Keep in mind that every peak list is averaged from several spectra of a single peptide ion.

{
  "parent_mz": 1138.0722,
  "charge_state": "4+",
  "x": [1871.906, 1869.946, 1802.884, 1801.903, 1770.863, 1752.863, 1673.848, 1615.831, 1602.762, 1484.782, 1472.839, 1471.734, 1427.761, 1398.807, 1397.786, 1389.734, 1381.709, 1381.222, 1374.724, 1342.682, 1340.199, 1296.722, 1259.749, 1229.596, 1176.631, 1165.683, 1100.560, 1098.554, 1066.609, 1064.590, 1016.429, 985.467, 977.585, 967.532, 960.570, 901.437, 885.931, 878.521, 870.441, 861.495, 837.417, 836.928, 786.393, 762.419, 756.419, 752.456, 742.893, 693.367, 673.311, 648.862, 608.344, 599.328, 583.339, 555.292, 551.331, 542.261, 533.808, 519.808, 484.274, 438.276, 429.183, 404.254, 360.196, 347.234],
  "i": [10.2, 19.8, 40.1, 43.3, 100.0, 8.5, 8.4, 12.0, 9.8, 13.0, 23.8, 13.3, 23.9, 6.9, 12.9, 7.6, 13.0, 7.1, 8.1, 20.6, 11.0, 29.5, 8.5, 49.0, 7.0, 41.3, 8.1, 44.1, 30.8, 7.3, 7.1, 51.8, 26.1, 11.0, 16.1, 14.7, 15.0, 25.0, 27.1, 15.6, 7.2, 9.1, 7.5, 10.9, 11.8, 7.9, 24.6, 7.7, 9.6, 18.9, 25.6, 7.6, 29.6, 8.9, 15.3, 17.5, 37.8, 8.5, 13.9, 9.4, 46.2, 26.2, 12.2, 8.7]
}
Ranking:
1. VTGQRPITNVVMMGMGEPLLNLN[+0.9840]NVVPAMEIMLDDFGFGLSK 0.45
2. VTGQRPITNVVMMGMGEPLLNLNN[+0.9840]VVPAMEIMLDDFGFGLSK 0.35
3. VTGQRPITNVVMMGMGEPLLN[+0.9840]LNNVVPAMEIMLDDFGFGLSK 0.15
From protein: Dual-specificity RNA methyltransferase RlmN (rlmN, P36979); Taxon: Escherichia coli
Peak labels (first sequence):
- y3, 347.234
- y4, 404.254
- int PAME, 429.183
- int PLLN, 438.276
- b9 2+, 484.274
- b10 2+, 533.808
- int PAMEI, 542.261
- y5, 551.331
- b11 2+, 583.339
- y6, 608.344
- b12 2+, 648.862
- int PAMEIM, 673.311
- b14 2+, 742.893
- b7, 752.456
- b16 2+, 836.928
- y15 2+, 837.417
- y8, 870.441
- y16 2+, 885.931
- b17 2+, 901.437
- b9, 967.532
- y9, 985.467
- b10, 1066.609
- y10, 1098.554
- b11, 1165.683
- b22 2+, 1176.631
- y11, 1229.596
- b12, 1296.722
- y12, 1342.682
- y25 2+, 1374.724
- b26-H2O 2+, 1381.222
- b26-NH3 2+, 1381.709
- b13, 1427.761
- y13, 1471.734
- b14, 1484.782
- y14, 1602.762
- b15, 1615.831
- y16-H2O, 1752.863
- y16, 1770.863
- b17, 1801.903
- b17 13C, 1802.884
- y17, 1869.946

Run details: Sample origin: Escherichia coli. Which fragmentation method? HCD.